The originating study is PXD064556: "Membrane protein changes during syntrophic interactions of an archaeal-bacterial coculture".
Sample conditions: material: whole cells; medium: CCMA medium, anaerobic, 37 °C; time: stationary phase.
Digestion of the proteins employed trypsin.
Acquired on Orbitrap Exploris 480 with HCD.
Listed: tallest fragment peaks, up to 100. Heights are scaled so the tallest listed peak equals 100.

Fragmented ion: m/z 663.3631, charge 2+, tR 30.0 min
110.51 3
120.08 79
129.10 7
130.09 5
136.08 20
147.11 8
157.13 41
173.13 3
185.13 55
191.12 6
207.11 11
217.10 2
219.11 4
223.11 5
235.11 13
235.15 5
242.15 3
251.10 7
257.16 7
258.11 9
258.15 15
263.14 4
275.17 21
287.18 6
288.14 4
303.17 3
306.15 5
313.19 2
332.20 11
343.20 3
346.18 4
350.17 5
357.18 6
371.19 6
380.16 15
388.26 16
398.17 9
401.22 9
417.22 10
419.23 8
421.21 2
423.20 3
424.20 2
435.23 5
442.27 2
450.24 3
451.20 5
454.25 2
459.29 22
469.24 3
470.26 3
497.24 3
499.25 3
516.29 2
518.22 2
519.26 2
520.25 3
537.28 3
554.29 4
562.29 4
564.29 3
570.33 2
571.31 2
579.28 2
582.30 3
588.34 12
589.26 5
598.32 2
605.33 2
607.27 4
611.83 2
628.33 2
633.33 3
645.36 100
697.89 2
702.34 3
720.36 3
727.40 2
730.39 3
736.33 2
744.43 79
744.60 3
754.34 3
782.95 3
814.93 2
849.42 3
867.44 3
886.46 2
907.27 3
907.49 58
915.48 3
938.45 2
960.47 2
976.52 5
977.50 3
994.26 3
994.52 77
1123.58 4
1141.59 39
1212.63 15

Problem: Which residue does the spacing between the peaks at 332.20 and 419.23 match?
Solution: Peak-to-peak difference 87.03; matches serine (S), residue mass 87.03.

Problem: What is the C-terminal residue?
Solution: K, lysine.

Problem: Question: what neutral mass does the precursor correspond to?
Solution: Multiplying (m/z − 1.00728) by 2 gives a neutral mass of 1324.712 Da.

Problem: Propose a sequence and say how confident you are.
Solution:
- LAFSYVGEAIQK	0.99

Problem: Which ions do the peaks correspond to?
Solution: [(120.08, "imm(F)"), (129.10, "y1-H2O"), (130.09, "y1-NH3"), (136.08, "imm(Y)"), (147.11, "y1"), (157.13, "a2"), (185.13, "b2"), (191.12, "internal AF-CO"), (207.11, "internal FS-CO"), (217.10, "internal FS-H2O"), (219.11, "internal AF"), (223.11, "internal SY-CO"), (235.11, "internal FS"), (235.15, "internal YV-CO"), (242.15, "internal IQ"), (251.10, "internal SY"), (257.16, "y2-H2O"), (258.11, "internal GEA"), (258.15, "y2-NH3"), (263.14, "internal YV"), (275.17, "y2"), (288.14, "internal AFS-H2O"), (306.15, "internal AFS"), (313.19, "internal AIQ"), (332.20, "b3"), (350.17, "internal SYV"), (357.18, "internal VGEA"), (371.19, "internal GEAI"), (388.26, "y3"), (401.22, "b4-H2O"), (419.23, "b4"), (442.27, "y4-NH3"), (454.25, "y8(2+)"), (459.29, "y4"), (497.24, "internal FSYV"), (562.29, "y10-H2O(2+)"), (564.29, "b5-H2O"), (570.33, "y5-H2O"), (571.31, "y10(2+)"), (582.30, "b5"), (588.34, "y5"), (628.33, "y6-NH3"), (645.36, "y6"), (727.40, "y7-NH3"), (744.43, "y7"), (849.42, "b8-H2O"), (907.49, "y8"), (976.52, "y9-H2O"), (977.50, "y9-NH3"), (994.52, "y9"), (1123.58, "y10-H2O"), (1141.59, "y10"), (1212.63, "y11")]

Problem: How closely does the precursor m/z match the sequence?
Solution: m/z (calc) = 663.3586; error = +6.7 ppm.

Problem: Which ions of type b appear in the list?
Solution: b2, b3, b4 and b5.